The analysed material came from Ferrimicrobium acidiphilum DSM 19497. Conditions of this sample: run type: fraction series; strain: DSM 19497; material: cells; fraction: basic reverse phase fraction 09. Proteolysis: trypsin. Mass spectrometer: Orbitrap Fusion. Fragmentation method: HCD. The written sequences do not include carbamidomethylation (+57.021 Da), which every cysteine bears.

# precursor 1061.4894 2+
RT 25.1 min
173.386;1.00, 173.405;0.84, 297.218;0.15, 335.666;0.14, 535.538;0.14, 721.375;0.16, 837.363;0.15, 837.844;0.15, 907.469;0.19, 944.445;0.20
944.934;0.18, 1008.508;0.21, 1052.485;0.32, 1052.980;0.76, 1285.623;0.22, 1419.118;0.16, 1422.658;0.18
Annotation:
721.375 y_7
907.469 y_9 +SV
1008.508 y_10 +T
1285.623 y_12 +NY
1422.658 y_13 +H
944.445 y_17^2
837.363 b_7
837.844 b_15^2
944.934 b_17^2 +LT
1052.485 precursor-H2O^2
1052.980 precursor-NH3^2
Matches:
  YATNYSHNYTSVSEGLTSK, probability 90%
PTMs: none; Error: -0.4 ppm; Bonds covered: 8 of 18; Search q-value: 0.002; Protein: Leucine-specific-binding protein (livK, A0A0D8FQH3); Neutral mass: 2120.964 Da; Peptide ends: one end was not made by the enzyme; Order not shown by the fragments: Y1-A2, T3-S6, N8-Y9, S11-V12, S13-G15, L16-T17, S18-K19